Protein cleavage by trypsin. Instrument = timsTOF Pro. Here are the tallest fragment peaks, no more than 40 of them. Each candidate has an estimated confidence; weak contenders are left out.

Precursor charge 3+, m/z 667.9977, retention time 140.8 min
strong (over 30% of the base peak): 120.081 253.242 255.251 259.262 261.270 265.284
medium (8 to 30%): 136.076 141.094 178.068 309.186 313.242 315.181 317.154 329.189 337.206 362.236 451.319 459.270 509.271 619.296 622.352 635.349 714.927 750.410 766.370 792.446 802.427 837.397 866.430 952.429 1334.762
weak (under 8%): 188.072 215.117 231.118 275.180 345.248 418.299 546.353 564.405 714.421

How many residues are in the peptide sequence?
It has 15 residues.

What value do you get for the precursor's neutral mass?
A neutral mass of 2000.971 Da follows from (m/z − 1.00728) × 3.

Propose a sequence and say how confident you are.
[TMTpro]-GM[Oxidation]LEDALDAFC[Carbamidomethyl]QVGR
Certainty: confident

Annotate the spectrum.
| m/z | ion |
|---|---|
| 459.270 | y4 |
| 619.296 | y5 |
| 766.370 | y6 |
| 837.397 | y7 |
| 952.429 | y8 |
| 362.236 | b1 |
| 509.271 | b2 |
| 622.352 | b3 |
| 866.430 | b5 |
| 215.117 | y2-NH3 |
| 802.427 | b5-CH4SO |
| 120.081 | imm. F |

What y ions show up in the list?
y4, y5, y6, y7 and y8.

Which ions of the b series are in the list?
b1, b2, b3 and b5.